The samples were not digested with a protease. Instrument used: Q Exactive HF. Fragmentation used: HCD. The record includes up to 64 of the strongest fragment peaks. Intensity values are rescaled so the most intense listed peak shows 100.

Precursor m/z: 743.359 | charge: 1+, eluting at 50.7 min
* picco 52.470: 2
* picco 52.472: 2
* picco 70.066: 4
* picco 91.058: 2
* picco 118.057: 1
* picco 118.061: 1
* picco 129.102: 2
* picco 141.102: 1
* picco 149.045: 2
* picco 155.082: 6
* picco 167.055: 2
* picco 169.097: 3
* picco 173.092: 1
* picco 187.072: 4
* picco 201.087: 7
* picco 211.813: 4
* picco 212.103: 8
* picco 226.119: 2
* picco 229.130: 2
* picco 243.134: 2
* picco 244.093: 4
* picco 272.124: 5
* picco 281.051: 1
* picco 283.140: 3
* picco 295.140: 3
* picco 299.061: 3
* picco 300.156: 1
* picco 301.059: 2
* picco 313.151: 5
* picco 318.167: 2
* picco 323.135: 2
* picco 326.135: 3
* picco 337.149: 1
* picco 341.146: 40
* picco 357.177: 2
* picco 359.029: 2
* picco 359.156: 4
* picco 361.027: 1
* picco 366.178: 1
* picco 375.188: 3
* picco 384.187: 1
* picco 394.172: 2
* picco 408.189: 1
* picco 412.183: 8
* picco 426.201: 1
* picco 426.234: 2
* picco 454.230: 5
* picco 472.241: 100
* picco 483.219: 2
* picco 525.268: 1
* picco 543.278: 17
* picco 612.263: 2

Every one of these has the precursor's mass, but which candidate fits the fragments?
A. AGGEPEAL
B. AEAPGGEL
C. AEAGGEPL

B, i.e. AEAPGGEL. Totals of matched b and y ions: 2 for A, 9 for B and 5 for C.

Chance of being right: 99%
Peaks accounted for: 318.17: y3; 375.19: y4; 472.24: y5; 543.28: y6; 201.09: b2; 272.12: b3; 426.20: b5; 483.22: b6; 612.26: b7; 243.13: y2-H2O; 300.16: y3-H2O; 357.18: y4-H2O; 454.23: y5-H2O; 525.27: y6-H2O; 408.19: b5-H2O; 173.09: a2; 141.10: int(AP-CO); 155.08: int(PG); 169.10: int(AP); 187.07: int(GE); 212.10: int(PGG); 226.12: int(APG); 244.09: int(GGE); 283.14: int(APGG); 341.15: int(PGGE); 70.07: imm P